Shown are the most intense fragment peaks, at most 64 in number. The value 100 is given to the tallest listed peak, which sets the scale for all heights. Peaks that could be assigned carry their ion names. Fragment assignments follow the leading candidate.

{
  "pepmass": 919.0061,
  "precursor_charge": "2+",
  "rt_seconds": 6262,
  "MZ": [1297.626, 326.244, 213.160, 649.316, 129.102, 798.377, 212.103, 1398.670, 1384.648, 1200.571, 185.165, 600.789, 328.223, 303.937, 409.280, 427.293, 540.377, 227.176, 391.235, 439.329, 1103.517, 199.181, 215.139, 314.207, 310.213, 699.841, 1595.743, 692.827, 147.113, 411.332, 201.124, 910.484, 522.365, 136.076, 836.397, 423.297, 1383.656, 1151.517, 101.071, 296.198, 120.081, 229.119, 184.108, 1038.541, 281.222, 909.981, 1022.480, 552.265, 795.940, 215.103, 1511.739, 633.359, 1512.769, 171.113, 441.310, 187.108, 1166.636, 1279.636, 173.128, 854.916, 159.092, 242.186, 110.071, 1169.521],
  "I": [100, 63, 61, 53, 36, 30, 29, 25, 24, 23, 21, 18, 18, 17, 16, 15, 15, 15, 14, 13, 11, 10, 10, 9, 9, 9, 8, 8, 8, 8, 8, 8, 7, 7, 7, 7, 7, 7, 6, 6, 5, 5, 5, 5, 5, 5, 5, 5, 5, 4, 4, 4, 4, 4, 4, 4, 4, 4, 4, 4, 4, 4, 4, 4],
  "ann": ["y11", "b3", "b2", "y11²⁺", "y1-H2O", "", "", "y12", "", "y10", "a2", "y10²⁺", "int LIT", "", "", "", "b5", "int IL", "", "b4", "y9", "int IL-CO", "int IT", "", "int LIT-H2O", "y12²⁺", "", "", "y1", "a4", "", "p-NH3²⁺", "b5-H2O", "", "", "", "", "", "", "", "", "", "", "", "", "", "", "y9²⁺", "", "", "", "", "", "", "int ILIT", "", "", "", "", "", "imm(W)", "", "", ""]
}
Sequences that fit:
1. VILITPPPLC[+57.0215]EAAWEK (0.90)
Modifications: carbamidomethylation on C10
Formula: C86H137N19O23S
Intensity explained: 64%
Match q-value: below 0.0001
Protein match: Isoamyl acetate-hydrolyzing esterase 1 homolog (Iah1, Q9DB29)
Position in protein: 128-143
Observed mass: 1835.998 Da

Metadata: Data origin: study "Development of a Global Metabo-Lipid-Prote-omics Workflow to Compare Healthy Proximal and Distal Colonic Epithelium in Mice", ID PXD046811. The material is from Mus musculus. The sample: genotype: wild type; health: healthy. The digesting enzyme was trypsin. Mass spectrometer Q Exactive HF-X, fragmentation HCD.